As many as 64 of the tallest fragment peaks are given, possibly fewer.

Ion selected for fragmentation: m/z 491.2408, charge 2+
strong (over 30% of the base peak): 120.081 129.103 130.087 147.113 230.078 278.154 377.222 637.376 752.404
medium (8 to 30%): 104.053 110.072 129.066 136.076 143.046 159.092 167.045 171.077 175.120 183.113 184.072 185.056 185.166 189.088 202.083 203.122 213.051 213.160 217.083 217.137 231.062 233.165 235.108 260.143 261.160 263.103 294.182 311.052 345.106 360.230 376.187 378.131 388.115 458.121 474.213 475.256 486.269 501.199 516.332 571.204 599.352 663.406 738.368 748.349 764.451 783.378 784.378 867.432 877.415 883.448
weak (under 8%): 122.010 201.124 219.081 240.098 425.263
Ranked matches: {"NDDFIVMK": "99%"}
Modified residues: none | Elemental formula: C43H68N10O14S | Precursor error: +3.4 ppm | Bonds covered: 6 of 7 | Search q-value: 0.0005 | Source protein: Zona pellucida protein AX 1 precursor (zpax1, A0A8M1PLH2) | Residues: 339-346 | Protein's organism: Danio rerio | Precursor neutral mass: 980.467 Da
Assigned peaks: imm. M = 104.053 | imm. F = 120.081 | y1-H2O = 129.103 | y1-NH3 = 130.087 | y1 = 147.113 | int IV-CO = 185.166 | a2 = 202.083 | b2-NH3 = 213.051 | int IV = 213.160 | b2 = 230.078 | int DD = 231.062 | int FI-CO = 233.165 | int DF-CO = 235.108 | y2-H2O = 260.143 | int FI = 261.160 | int DF = 263.103 | y2 = 278.154 | b3 = 345.106 | int FIV = 360.230 | int DFI = 376.187 | y3 = 377.222 | int DDF = 378.131 | int DFIV = 475.256 | y5 = 637.376 | y6 = 752.404 | y7 = 867.432

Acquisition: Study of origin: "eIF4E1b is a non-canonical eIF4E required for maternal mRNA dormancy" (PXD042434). The sample analysed here came from Danio rerio. Proteolysis: trypsin. Fragmentation | HCD.